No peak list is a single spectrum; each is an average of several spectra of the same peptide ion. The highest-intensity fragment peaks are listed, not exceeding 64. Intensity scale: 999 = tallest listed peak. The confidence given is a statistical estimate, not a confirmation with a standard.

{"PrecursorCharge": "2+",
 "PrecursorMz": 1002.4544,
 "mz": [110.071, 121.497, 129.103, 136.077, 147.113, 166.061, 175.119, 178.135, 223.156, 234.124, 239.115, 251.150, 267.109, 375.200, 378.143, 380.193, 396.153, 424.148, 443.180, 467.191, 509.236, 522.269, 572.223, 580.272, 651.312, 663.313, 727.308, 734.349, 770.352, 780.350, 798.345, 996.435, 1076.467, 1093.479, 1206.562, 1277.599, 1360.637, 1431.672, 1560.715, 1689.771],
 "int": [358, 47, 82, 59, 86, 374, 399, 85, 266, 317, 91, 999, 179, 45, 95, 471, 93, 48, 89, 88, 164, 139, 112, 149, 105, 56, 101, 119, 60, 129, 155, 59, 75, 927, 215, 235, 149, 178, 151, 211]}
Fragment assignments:
- 175.119: y1
- 375.200: y3
- 522.269: y4
- 651.312: y5
- 780.350: y6
- 996.435: y8
- 1093.479: y9
- 1206.562: y10
- 1277.599: y11
- 251.150: b2
- 380.193: b3
- 509.236: b4
- 580.272: b5
- 727.308: b6
- 798.345: b7
- 1360.637: y12-CH4SO
- 1431.672: y13-CH4SO
- 1560.715: y14-CH4SO
- 1689.771: y15-CH4SO
- 663.313: b6-CH4SO
- 734.349: b7-CH4SO
- 223.156: a2
- 770.352: a7
- 239.115: internal HE-CO
- 267.109: internal HE
- 378.143: internal HEE-H2O
- 396.153: internal HEE
- 443.180: internal PSEE
- 467.191: internal HEEA
- 572.223: internal PSEEE
- 110.071: imm. H
Possible identities:
  LHEEAM[Oxidation]ALPSEEEFAER 0.99
PTMs: oxidation on M6
Calculated mass: 2002.8942 Da
Backbone bonds with an ion: 13 of 16
Stretches of unproven order: L1-H2, S10-E11, A15-E16

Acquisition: organism=Escherichia coli. Fragmentation technique: HCD.